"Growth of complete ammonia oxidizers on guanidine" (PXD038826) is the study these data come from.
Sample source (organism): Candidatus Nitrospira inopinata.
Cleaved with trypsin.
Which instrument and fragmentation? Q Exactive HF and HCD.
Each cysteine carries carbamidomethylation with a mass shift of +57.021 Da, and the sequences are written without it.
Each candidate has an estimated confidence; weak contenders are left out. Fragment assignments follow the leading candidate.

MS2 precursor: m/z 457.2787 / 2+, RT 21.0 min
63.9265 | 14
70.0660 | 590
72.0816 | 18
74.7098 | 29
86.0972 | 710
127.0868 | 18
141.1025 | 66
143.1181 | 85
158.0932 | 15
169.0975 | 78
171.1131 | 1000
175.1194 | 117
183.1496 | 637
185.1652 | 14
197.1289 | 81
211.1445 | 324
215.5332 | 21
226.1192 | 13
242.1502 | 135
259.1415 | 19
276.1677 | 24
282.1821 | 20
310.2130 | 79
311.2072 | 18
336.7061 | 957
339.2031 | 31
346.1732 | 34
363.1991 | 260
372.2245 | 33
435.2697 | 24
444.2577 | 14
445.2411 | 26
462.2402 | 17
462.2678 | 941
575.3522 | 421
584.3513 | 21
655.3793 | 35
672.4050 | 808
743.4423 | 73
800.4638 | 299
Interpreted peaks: 70.0660 immonium P; 72.0816 immonium V; 86.0972 immonium L/I; 141.1025 internal-AP-CO; 143.1181 a2; 158.0932 y1-NH3; 169.0975 internal-AP; 171.1131 b2; 175.1194 y1; 183.1496 internal-PI-CO; 211.1445 internal-PI; 226.1192 internal-GAP; 242.1502 b3; 259.1415 y2-NH3; 276.1677 y2; 282.1821 internal-API; 310.2130 internal-PIV; 311.2072 a4; 336.7061 y6 2+; 339.2031 b4; 346.1732 y3-NH3; 363.1991 y3; 372.2245 y7 2+; 444.2577 y4-H2O; 445.2411 y4-NH3; 462.2678 y4; 575.3522 y5; 655.3793 y6-NH3; 672.4050 y6; 743.4423 y7; 800.4638 y8
Top hit: LGAPIVSTR [99%]
Mods: none | Calculated mass: 912.5393 Da | Mass error: +3.9 ppm | Matched intensity: 97% | Protein match: Serine hydroxymethyltransferase (glyA, A0A0S4KQC5) | Position in protein: 365-373 | Taxon: Candidatus Nitrospira | Observed mass: 912.543 Da | Residues the ladder does not order: none